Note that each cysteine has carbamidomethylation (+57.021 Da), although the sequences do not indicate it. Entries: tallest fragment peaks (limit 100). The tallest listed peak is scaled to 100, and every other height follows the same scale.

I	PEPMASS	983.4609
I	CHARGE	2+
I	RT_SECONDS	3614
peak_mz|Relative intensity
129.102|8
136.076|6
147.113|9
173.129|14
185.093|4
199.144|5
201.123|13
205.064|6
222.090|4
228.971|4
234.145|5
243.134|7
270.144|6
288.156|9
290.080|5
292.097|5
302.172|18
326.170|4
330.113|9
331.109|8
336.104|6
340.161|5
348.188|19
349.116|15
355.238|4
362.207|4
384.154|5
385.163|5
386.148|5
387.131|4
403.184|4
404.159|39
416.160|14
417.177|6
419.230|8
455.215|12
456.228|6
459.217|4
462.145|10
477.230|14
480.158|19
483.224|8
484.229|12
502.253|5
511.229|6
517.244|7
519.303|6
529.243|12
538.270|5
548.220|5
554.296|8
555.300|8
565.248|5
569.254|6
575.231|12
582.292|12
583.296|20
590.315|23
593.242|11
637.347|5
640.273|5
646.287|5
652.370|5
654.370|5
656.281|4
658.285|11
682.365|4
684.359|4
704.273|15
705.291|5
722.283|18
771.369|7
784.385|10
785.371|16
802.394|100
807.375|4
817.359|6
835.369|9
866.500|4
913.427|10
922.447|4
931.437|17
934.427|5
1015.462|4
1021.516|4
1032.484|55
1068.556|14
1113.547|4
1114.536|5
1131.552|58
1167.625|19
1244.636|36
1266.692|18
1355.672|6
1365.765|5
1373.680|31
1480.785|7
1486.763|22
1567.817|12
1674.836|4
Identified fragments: 147.113 y1 +K, 234.145 y2 +S, 348.188 y3 +N, 477.230 y4 +E, 590.315 y5 +L, 802.394 y7 +PD, 931.437 y8 +E, 1032.484 y9 +T, 1131.552 y10 +V, 1244.636 y11 +I, 1373.680 y12 +E, 1486.763 y13 +L, 1674.836 y15 +GM, 292.097 b3 +SGM(+15.99), 349.116 b4 +G, 480.158 b5 +M, 593.242 b6 +L, 722.283 b7 +E, 835.369 b8 +I, 129.102 y1-H2O, 459.217 y4-H2O, 784.385 y7-H2O, 785.371 y7-NH3, 913.427 y8-H2O, 1015.462 y9-NH3, 1113.547 y10-H2O, 1114.536 y10-NH3, 1355.672 y12-H2O, 331.109 b4-H2O, 416.160 b5-CH4SO, 462.145 b5-H2O, 529.243 b6-CH4SO, 575.231 b6-H2O, 658.285 b7-CH4SO, 704.273 b7-H2O, 771.369 b8-CH4SO, 817.359 b8-H2O, 565.248 a6, 807.375 a8, 173.129 int(VT-CO), 201.123 int(VT), 205.064 int(GM(+15.99)), 243.134 int(LE), 326.170 int(PDL), 336.104 int(M(+15.99)GM), 455.215 int(EPDL), 569.254 int(PDLEN)
Likeliest peptide: SGM(+15.99)GMLEIVTEPDLENSK
Posterior probability: 99%
Chemical formula: C81H136N20O32S2; Monoisotopic mass: 1964.9071 Da; Precursor mass error: +0.1 ppm; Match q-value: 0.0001; Measured neutral mass: 1964.907 Da

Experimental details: Experimental condition: organism: Metallosphaera javensis; material: whole cells; treatment: none (host monoculture). The peptides result from digestion with trypsin. Spectra were recorded on Orbitrap Exploris 480 using HCD fragmentation.